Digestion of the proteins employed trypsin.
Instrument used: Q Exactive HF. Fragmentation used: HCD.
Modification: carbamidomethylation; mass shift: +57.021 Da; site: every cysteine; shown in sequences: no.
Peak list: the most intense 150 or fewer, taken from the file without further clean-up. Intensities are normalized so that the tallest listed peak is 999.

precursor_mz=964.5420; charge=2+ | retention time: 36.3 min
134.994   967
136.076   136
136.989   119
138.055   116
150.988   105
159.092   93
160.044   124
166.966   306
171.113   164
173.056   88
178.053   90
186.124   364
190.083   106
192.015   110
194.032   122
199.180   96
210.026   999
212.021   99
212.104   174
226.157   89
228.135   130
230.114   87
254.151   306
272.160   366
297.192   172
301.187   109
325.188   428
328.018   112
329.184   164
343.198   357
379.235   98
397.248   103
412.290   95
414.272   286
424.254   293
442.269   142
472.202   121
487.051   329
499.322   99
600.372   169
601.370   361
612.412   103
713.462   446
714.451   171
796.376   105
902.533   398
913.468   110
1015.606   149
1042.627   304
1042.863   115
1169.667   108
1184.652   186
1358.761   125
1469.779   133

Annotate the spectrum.
b2 171.11; y2-NH3 173.06; y2 190.08; internal GTA-H2O 212.10; internal GTA 230.11; b3-H2O 254.15; b3 272.16; b4-H2O 325.19; internal GTAV 329.18; b4 343.20; internal LGKL 412.29; a5 414.27; b5-H2O 424.25; b5 442.27; internal VQDE 472.20; y6 601.37; y7 714.45; b8-H2O 796.38; y9 902.53; b9 913.47; y10 1015.61; y13 1358.76; y14-NH3 1469.78

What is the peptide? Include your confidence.
LGTAVQDEVITSLGKLIGN (99%)

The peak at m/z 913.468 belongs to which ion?
The m/z 913.468 peak is b9, meaning the first 9 residues (LGTAVQDEV), charge 1+.

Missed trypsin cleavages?
1 missed: after K15.